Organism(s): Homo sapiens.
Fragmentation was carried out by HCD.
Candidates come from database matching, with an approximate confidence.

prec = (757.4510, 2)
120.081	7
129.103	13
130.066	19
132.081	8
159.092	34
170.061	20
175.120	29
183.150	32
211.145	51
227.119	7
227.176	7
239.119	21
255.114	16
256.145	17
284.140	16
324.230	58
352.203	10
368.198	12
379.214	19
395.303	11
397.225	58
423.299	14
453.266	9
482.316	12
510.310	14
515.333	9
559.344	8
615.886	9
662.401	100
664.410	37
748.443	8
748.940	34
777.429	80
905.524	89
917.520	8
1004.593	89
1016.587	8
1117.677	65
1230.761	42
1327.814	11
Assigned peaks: y1 +R = 175.120; y4 +NLL = 515.333; y5 +F = 662.401; y6 +D = 777.429; y7 +K = 905.524; y7++ = 453.266; y8 +V = 1004.593; y9 +L = 1117.677; y9++ = 559.344; y10 +L = 1230.761; y10++ = 615.886; y11 +P = 1327.814; y11++ = 664.410; b2 +WP = 284.140; b3 +L = 397.225; b4 +L = 510.310; b3-H2O = 379.214; a2 = 256.145; a4 = 482.316; p-H2O++ = 748.443; p-NH3++ = 748.940; internal PL-CO = 183.150; internal PL = 211.145; internal LL = 227.176; internal PLL = 324.230; internal PLLV = 423.299; Imm-F = 120.081; Imm-W = 159.092
Shortlist:
1. WPLLVKDFNLLR (0.99)
Elemental formula: C74H116N18O16
Theoretical neutral mass: 1512.8817 Da
Intensity explained: 86%
Protein: Beta-glucuronidase (GUSB, P08236)
Precursor neutral mass: 1512.887 Da